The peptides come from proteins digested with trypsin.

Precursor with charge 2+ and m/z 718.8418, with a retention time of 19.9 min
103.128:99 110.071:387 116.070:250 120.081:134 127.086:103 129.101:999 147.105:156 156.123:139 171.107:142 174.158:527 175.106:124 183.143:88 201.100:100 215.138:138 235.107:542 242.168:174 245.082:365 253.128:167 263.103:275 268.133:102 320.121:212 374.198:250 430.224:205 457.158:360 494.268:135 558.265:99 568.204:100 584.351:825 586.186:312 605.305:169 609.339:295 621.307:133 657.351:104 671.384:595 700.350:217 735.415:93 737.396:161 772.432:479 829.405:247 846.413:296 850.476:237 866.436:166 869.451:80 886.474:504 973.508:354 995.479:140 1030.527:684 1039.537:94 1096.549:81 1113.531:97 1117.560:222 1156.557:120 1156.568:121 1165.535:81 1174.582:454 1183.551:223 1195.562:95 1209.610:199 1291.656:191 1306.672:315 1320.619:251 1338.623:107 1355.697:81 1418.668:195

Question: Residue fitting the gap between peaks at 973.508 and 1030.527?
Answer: The residue mass of glycine (G) is 57.021, which matches the gap of 57.019.

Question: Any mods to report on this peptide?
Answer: No, there is none to report.

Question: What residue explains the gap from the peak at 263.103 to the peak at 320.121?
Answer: They sit 57.018 apart, and that matches glycine (G) (residue mass 57.021).

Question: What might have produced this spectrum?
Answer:
  DFGSGSNTSPLGAAR | 0.99

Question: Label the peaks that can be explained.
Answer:
584.351: y6
671.384: y7
772.432: y8
886.474: y9
973.508: y10
1030.527: y11
1117.560: y12
1174.582: y13
263.103: b2
320.121: b3
869.451: y9-17
1156.568: y13-18
235.107: a2
120.081: imm F

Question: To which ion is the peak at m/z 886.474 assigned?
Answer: m/z 886.474 is labelled y9, which refers to the last 9 residues (NTSPLGAAR), charge 1+.

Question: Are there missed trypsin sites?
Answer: No missed sites.

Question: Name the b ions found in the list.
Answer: b2 and b3.